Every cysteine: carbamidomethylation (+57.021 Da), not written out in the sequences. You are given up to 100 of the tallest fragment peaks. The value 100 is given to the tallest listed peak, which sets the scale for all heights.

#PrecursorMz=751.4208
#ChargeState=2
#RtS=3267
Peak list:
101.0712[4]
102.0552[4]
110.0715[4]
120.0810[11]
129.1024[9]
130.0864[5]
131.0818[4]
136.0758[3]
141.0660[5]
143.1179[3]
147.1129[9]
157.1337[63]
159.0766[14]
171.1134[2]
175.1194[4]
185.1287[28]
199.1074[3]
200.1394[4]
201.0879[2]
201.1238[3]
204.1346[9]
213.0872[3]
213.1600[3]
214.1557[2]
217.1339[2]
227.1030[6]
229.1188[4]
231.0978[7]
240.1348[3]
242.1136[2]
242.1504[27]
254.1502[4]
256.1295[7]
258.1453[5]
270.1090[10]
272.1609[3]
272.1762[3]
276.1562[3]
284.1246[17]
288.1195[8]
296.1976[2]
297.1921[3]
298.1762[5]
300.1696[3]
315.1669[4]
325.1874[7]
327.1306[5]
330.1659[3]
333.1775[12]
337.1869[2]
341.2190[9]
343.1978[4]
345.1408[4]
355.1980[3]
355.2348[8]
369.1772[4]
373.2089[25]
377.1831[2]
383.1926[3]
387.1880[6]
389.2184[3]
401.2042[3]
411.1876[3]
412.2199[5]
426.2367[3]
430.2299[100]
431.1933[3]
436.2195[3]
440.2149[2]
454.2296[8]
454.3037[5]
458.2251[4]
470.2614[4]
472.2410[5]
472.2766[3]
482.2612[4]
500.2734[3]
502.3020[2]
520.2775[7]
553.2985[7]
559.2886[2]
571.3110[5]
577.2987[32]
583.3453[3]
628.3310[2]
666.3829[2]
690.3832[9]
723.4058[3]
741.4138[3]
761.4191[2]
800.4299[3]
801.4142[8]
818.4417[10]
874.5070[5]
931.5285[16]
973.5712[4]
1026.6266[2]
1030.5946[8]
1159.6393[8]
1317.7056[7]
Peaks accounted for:
  204.1346 y2 +KG
  333.1775 y3 +E
  430.2299 y4 +P
  577.2987 y5 +F
  690.3832 y6 +L
  818.4417 y7 +Q
  931.5285 y8 +I
  1030.5946 y9 +V
  1159.6393 y10 +E
  1317.7056 y12 +GT
  185.1287 b2 +AL
  242.1504 b3 +G
  343.1978 b4 +T
  472.2410 b5 +E
  571.3110 b6 +V
  315.1669 y3-H2O
  412.2199 y4-H2O
  559.2886 y5-H2O
  800.4299 y7-H2O
  801.4142 y7-NH3
  325.1874 b4-H2O
  454.2296 b5-H2O
  553.2985 b6-H2O
  666.3829 b7-H2O
  157.1337 a2
  214.1557 a3
  131.0818 GT-CO internal
  141.0660 GT-H2O internal
  143.1179 LG-CO internal
  159.0766 GT internal
  171.1134 LG internal
  199.1074 PE-CO internal
  201.1238 EV-CO internal
  213.0872 TE-H2O internal
  213.1600 VI internal
  227.1030 PE internal
  229.1188 EV internal
  231.0978 TE internal
  240.1348 EK-H2O internal
  254.1502 LGT-H2O internal
  258.1453 EK internal
  270.1090 GTE-H2O internal
  272.1609 LGT internal
  288.1195 GTE internal
  330.1659 TEV internal
  337.1869 PEK-H2O internal
  341.2190 VIQ internal
  355.1980 PEK internal
  355.2348 IQL internal
  387.1880 GTEV internal
  389.2184 QLF internal
  401.2042 LGTE internal
  454.3037 VIQL internal
  470.2614 EVIQ internal
  502.3020 IQLF internal
  101.0712 Imm-Q
  102.0552 Imm-E
  120.0810 Imm-F
Putative IDs:
* ALGTEVIQLFPEKG, 99%
Molecular formula: C69H112N16O21
Mass error: +5.5 ppm
Protein match: Apoptosis-inducing factor 1, mitochondrial (AIFM1, O95831)
Position in protein: 325-338
Taxon: Homo sapiens
Neutral mass: 1500.827 Da
Residues whose order the peaks leave open: A1-L2, K13-G14

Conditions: Derived from Homo sapiens. Fragmentation type: HCD.